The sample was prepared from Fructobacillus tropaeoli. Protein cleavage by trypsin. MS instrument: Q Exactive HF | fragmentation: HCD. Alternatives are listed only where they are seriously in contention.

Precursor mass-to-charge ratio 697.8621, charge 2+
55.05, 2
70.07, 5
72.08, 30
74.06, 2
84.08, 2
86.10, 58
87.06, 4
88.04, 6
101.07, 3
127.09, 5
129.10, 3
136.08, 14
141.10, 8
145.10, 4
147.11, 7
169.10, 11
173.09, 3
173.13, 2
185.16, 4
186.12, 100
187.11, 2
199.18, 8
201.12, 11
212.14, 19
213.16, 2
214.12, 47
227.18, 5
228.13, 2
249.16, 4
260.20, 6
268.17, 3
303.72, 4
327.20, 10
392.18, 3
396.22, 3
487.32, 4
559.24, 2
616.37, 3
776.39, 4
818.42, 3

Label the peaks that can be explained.
- imm V, 72.08
- imm K-17, 84.08
- imm L/I, 86.10
- a(1), 87.06
- imm D, 88.04
- y(1)-18, 129.10
- imm Y, 136.08
- y(1), 147.11
- int. LS-28, 173.13
- int. VL-28, 185.16
- a(2), 186.12
- int. IL-28, 199.18
- int. LS, 201.12
- int. VL, 213.16
- b(2), 214.12
- int. IL, 227.18
- int. NI, 228.13
- y(2), 260.20
- b(3), 327.20
- b(4)-18, 396.22
- y(4), 487.32
- y(5), 616.37
- y(7), 818.42

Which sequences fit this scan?
1. NVLSYSDENILK 0.99

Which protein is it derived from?
Permease component NatB (NatB) (R53137_KAKDMLNK_01395, A0ABN9YXP1), residues 387 to 398; number of other genes with the same peptide: 1.

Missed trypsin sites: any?
Missed sites: 0.

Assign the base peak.
m/z 186.12 = a(2); the first 2 residues (NV), charge 1+, minus CO.